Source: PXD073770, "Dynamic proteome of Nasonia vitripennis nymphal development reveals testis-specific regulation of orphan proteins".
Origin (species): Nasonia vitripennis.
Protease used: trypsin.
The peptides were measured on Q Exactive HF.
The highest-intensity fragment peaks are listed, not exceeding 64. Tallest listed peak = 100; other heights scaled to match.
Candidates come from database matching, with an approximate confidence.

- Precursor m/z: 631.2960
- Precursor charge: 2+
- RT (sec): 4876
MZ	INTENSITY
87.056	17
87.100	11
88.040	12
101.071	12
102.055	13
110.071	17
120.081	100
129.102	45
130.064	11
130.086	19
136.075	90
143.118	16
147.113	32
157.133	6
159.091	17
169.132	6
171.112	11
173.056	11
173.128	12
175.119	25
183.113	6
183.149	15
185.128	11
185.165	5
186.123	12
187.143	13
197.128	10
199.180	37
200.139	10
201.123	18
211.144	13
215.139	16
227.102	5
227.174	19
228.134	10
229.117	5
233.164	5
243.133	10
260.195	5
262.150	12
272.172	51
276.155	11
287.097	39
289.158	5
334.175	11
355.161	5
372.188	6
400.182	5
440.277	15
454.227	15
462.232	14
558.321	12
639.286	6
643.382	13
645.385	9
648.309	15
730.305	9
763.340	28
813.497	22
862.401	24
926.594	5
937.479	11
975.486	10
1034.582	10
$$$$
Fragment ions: y_1 (147.113), y_2 (276.155), y_3 (462.232), y_4 (648.309), y_5 (763.340), y_6 (862.401), y_7 (975.486), b_2 (173.056), b_3 (287.097), b_4 (400.182), y_1-H2O (129.102), y_1-NH3 (130.086), a_1 (88.040), a_4 (372.188), immonium N (87.056), immonium E (102.055), immonium W (159.091)
Rank 1: DGNLVDWWEK
Posterior probability: 99%
Mods: none
Calculated monoisotopic mass: 1260.5775 Da
Matched intensity: 30%
Precursor neutral mass: 1260.577 Da